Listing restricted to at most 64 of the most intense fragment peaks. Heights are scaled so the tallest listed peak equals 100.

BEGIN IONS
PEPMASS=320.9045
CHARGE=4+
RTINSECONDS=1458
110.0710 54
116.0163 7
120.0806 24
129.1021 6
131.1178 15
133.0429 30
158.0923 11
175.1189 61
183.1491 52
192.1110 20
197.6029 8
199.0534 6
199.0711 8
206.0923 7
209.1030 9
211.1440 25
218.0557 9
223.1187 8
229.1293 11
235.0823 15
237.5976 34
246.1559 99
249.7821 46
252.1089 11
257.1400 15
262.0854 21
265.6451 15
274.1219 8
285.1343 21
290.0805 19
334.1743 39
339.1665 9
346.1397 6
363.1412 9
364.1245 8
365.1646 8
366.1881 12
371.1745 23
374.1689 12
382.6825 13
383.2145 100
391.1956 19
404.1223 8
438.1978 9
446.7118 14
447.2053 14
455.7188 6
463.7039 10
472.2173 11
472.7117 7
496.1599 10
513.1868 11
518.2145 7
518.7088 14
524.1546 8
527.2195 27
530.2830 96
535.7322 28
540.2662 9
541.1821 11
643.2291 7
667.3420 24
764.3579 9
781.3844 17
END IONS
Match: PLC(cam)ENHFHAR
Probability correct: 0.99
Modifications: carbamidomethylation on C3; Chemical formula: C55H81N19O15S; Mass error: +0.7 ppm; Share of listed intensity explained: 76%; Bonds covered: 8 of 9; Protein: Transforming growth factor beta-1-induced transcript 1 protein (TGFB1I1, O43294); Residues: 391-400
What each peak is: 175.1189 y(1); 246.1559 y(2); 383.2145 y(3); 192.1110 y(3)++; 530.2830 y(4); 265.6451 y(4)++; 667.3420 y(5); 334.1743 y(5)++; 223.1187 y(5)+++; 781.3844 y(6); 391.1956 y(6)++; 455.7188 y(7)++; 535.7322 y(8)++; 211.1440 b(2); 371.1745 b(3); 158.0923 y(1)-NH3; 229.1293 y(2)-NH3; 366.1881 y(3)-NH3; 764.3579 y(6)-NH3; 382.6825 y(6)-NH3++; 446.7118 y(7)-H2O++; 447.2053 y(7)-NH3++; 527.2195 y(8)-NH3++; 183.1491 a(2); 209.1030 int HA; 252.1089 int NH; 257.1400 int HF-CO; 262.0854 int C(cam)E-CO; 274.1219 int LC(cam); 285.1343 int HF; 290.0805 int C(cam)E; 404.1223 int C(cam)EN; 541.1821 int C(cam)ENH; 110.0710 imm H; 120.0806 imm F; 133.0429 imm C(cam)

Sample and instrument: The material is from Homo sapiens. Sample details: clinical group: histologically normal; time: adult; material: rectum; extract: SDS-PAGE gel protein fractionation; method: gel fractionation, LTQ Orbitrap Elite; fraction: 16. Proteins were subjected to digestion with trypsin. The spectra were recorded with HCD fragmentation.